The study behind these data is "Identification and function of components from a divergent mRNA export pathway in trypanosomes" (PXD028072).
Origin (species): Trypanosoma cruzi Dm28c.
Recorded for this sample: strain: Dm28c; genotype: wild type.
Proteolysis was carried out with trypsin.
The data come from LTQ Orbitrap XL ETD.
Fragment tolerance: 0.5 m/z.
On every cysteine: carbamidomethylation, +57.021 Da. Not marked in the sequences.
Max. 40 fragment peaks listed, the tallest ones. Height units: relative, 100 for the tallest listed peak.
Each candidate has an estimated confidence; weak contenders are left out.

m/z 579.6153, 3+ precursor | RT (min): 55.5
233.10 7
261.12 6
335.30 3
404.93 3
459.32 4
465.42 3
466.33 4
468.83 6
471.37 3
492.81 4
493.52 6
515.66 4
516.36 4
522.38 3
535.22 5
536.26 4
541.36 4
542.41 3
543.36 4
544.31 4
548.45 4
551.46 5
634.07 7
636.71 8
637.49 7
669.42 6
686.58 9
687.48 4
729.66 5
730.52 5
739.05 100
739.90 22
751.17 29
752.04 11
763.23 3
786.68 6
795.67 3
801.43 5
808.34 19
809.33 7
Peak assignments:
- y4, 522.38
- y6 +DN, 751.17
- y7 +G, 808.34
- y8^2+ +Q, 468.83
- y13^2+, 739.05
- b2 +FI, 261.12
- b4 +PI, 471.37
- b7 +SGW, 801.43
- y6 iso1, 752.04
- y7 iso1, 809.33
Best candidate: FIPISGWQGDNM(ox)IDK
Estimated confidence: near certain
Elemental formula: C78H117N19O24S | Intensity explained: 54% | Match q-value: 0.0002 | Protein match: Elongation factor 1-alpha (Ef-1-alpha) (TCDM_04654, V5DGZ5) | Position in protein: 190-204 | Taxon: Trypanosoma cruzi | Neutral mass: 1735.824 Da